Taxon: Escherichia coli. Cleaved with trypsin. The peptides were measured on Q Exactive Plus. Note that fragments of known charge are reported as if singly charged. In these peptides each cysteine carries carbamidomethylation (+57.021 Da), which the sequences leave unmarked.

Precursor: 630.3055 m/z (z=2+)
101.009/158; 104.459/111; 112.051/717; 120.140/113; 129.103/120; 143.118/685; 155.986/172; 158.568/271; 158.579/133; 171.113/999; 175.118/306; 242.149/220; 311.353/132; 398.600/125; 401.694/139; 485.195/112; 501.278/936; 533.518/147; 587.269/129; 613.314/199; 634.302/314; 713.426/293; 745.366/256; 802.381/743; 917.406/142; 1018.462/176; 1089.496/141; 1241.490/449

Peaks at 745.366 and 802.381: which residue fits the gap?
The gap comes to 57.015. The residue that fits is glycine (G), residue mass 57.021.

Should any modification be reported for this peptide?
Yes (oxidation on M8).

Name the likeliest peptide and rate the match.
VAATDGPM(ox)PQTR
Confidence: confident
Not ruled out: n/a

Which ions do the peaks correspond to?
175.118	y1
501.278	y4
745.366	y6
802.381	y7
401.694	y7 2+
917.406	y8
1018.462	y9
1089.496	y10
171.113	b2
242.149	b3
143.118	a2